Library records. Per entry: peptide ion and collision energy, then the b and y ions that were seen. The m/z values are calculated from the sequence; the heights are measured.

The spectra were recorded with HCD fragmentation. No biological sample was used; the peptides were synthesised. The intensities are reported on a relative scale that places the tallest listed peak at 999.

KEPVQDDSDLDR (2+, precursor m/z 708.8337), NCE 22
175.12	152	y1
258.14	180	b2
403.23	162	y3
454.27	77	b4
482.20	39	y8++
518.26	24	y4
531.74	27	y9++
580.26	999	y10++
582.32	49	b5
605.29	110	y5
644.79	329	y11++
697.35	58	b6
720.32	118	y6
812.38	83	b7
835.34	109	y7
963.40	130	y8
1014.44	127	b9
1159.52	782	y10
1242.55	121	b11
1288.57	117	y11

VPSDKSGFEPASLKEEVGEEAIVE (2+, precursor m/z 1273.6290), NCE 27
247.13	26	y2
399.19	40	b4
527.28	80	b5
560.29	18	y5
614.31	42	b6
671.34	18	b7
746.36	22	y7
818.40	53	b8
845.43	19	y8
851.42	38	b16++
900.95	61	b17++
929.47	29	b18++
947.45	332	b9
993.99	112	b19++
1044.50	75	b10
1058.51	180	b20++
1074.54	73	y20++
1094.03	578	b21++
1103.51	29	y10
1115.54	44	b11
1150.57	999	b22++
1175.57	62	y22++
1200.10	744	b23++
1202.57	47	b12
1224.09	93	y23++
1231.61	51	y11
1315.65	67	b13
1431.72	30	y13
1443.75	41	b14
1572.79	33	b15
1599.81	89	y15
1701.83	21	b16
1800.90	31	b17

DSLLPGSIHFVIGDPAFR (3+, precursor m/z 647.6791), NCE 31
175.12	38	y1
203.07	98	b2
316.15	383	b3
429.23	66	b4
490.28	822	y4
579.81	92	y10++
605.30	29	y5
662.33	150	y6
670.34	7	b7
679.86	20	y12++
708.38	47	y13++
756.90	999	y14++
775.41	153	y7
813.44	123	y15++
869.99	20	y16++
874.48	163	y8
1021.55	169	y9
1158.61	96	y10

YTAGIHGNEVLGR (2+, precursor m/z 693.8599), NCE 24
175.12	60	y1
232.14	97	y2
265.12	43	b2
345.22	74	y3
393.18	157	b4
441.23	385	y8++
444.29	86	y4
497.78	80	y9++
506.26	154	b5
526.29	284	y10++
561.80	673	y11++
573.34	48	y5
612.33	285	y12++
643.32	275	b6
687.38	69	y6
700.34	66	b7
744.40	625	y7
881.46	999	y8
943.43	92	b9
994.54	73	y9
1042.50	56	b10
1051.56	143	y10
1122.60	135	y11
1155.58	70	b11

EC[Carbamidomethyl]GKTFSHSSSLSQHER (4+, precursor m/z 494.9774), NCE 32
175.12	301	y1
221.11	309	y3++
285.14	54	y4++
290.08	141	b2
304.16	428	y2
328.66	237	y5++
385.20	110	y6++
389.85	353	y10+++
418.87	159	y11+++
428.72	168	y7++
441.22	999	y3
467.89	150	y12+++
472.23	409	y8++
501.57	256	y13+++
515.75	767	y9++
544.27	106	y14+++
563.28	589	y15+++
569.28	419	y4
584.28	345	y10++
616.62	212	y16+++
627.79	227	y11++
656.31	639	y5
701.33	132	y12++
751.85	234	y13++
856.43	89	y7
943.46	92	y8
1030.49	90	y9

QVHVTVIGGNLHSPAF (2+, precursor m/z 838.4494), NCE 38
166.09	94	y1
228.13	75	b2
334.18	359	y3
365.19	999	b3
421.21	189	y4
446.26	152	b9++
464.26	150	b4
558.27	110	y5
565.31	145	b5
628.35	82	b12++
664.38	149	b6
777.46	92	b7
891.50	179	b9
899.44	48	y9
1005.55	102	b10
1118.63	76	b11